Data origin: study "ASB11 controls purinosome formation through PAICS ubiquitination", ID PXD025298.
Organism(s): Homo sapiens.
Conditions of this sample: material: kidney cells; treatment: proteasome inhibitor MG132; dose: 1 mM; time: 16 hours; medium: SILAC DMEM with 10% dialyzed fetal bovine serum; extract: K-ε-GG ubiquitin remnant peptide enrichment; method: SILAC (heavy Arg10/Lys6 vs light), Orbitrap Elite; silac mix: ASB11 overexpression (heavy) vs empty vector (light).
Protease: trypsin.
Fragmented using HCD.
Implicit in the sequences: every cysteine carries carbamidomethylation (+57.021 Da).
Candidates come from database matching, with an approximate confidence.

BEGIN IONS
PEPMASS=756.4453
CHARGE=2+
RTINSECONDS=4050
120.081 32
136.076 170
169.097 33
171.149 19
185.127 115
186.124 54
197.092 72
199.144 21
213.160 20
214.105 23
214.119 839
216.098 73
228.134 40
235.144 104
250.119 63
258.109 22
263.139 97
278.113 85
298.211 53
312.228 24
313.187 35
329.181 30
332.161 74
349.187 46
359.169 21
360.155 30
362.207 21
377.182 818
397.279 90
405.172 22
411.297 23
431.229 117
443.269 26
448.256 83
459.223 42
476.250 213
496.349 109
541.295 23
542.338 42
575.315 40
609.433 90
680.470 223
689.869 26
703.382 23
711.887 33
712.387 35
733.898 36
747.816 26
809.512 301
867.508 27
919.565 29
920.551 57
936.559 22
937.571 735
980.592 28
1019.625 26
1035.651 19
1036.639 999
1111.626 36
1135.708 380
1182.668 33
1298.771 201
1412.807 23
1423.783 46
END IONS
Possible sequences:
* VNYVVQEAIVVIR(+10) (confidence 99%)
Mass error: +0.9 ppm
Share of listed intensity explained: 87%
Bonds covered: 12 of 12
Order not shown by the fragments: none
Fragment annotation: y9 1036.64, b2 214.12, b3 377.18, y8 937.57, y10 1135.71, y7 809.51, y6 680.47, b4 476.25, y11 1298.77, imm Y 136.08, y1 185.13, y4 496.35, internal YV-CO 235.14, internal YV 263.14, y3 397.28, y5 609.43, internal NY 278.11, a4 448.26, b2-NH3 197.09, internal NY-CO 250.12, y8-NH3 920.55, a2 186.12, y2 298.21, a3 349.19, b4-NH3 459.22, b5 575.32, internal VQ 228.13, b3-NH3 360.16, y8-H2O 919.57, internal IVV 312.23, b6 703.38, y12 1412.81, internal QE 258.11, internal YVV 362.21, internal VV 199.14, b3-H2O 359.17, internal IV 213.16, internal VV-CO 171.15